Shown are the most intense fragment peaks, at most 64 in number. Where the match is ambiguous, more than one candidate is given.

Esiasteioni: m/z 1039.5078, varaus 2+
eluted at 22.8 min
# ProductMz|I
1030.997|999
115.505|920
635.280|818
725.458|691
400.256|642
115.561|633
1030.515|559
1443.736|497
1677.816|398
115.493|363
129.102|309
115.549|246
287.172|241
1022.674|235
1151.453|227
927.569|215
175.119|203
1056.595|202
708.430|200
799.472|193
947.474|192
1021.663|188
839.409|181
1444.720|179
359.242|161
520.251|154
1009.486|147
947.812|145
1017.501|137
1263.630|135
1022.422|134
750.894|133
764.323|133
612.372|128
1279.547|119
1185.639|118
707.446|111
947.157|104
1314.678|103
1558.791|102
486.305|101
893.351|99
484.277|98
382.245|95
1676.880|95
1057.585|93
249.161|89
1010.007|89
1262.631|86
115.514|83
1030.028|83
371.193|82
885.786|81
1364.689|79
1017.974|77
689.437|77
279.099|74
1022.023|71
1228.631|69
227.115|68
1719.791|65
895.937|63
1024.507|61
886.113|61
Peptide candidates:
* SRFEDEEEEKPITEALR | firm, 99%
Chemical formula: C88H140N24O34
Error: +2.2 ppm
Intensity explained: 37%
Cleavages seen: 9 of 16
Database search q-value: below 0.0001
Fragment ions: y1 at 175.119, b2-NH3 at 227.115, y3 at 359.242, b4 at 520.251, b5 at 635.280, b6 at 764.323, y7 at 799.472, b7 at 893.351, y8 at 927.569, b8 at 1022.422, precursor-H2O²⁺ at 1030.515, precursor-NH3²⁺ at 1030.997, y9 at 1056.595, b9 at 1151.453, y10 at 1185.639, b10 at 1279.547, y11 at 1314.678, y12 at 1443.736, b14 at 1719.791

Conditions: The study covers Cellulophaga lytica and Pseudosulfitobacter pseudonitzschiae. Experimental condition: material: cells from agar colonies; medium: RMAR agar (1.2% agar). Proteolysis: trypsin. MS2 spectra: HCD, acquired on Orbitrap Exploris 480.